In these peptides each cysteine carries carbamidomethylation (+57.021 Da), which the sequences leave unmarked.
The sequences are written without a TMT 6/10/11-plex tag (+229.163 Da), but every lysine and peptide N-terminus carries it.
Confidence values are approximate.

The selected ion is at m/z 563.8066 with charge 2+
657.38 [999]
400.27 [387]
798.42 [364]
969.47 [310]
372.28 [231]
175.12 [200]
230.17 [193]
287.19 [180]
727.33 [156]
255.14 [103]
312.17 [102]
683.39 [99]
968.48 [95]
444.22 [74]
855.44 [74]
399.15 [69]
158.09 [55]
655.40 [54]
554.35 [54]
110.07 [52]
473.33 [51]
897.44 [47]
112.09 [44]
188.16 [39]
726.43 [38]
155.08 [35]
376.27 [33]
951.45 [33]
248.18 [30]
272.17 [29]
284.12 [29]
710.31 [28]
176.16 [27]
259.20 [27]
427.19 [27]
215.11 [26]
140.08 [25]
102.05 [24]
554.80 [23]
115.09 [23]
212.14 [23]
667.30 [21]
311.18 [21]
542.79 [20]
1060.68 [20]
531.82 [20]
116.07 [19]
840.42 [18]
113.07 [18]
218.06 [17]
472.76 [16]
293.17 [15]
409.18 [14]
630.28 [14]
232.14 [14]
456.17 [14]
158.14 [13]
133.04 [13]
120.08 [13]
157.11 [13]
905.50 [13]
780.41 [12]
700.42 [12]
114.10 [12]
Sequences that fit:
  GLPGEDGPR	secure
Modified residues: only the fixed ones
Theoretical neutral mass: 1125.5981 Da
Matched intensity: 56%
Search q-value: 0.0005
Precursor neutral mass: 1125.599 Da
Order not shown by the fragments: none
Ion assignments:
102.05  Imm-E
112.09  Imm-R-NH3
155.08  int. PG
157.11  y(1)-H2O
158.09  y(1)-NH3
175.12  y(1)
230.17  whole tag
255.14  y(2)-NH3
259.20  a(1)
272.17  y(2)
284.12  int. PGE
287.19  b(1)
311.18  y(3)-H2O
312.17  y(3)-NH3
372.28  a(2)
399.15  int. PGED
400.27  b(2)
427.19  y(4)-NH3
444.22  y(4)
456.17  int. PGEDG
554.35  b(4)
554.80  precursor-H2O^2
630.28  y(6)
655.40  a(5)
683.39  b(5)
710.31  y(7)-NH3
727.33  y(7)
780.41  b(6)-H2O
798.42  b(6)
840.42  y(8)
855.44  b(7)

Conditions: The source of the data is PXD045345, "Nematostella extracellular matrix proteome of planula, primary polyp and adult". Sample from Nematostella vectensis. The sample: material: decellularized mesoglea (extracellular matrix). Proteins were digested with trypsin. Acquired on Q Exactive.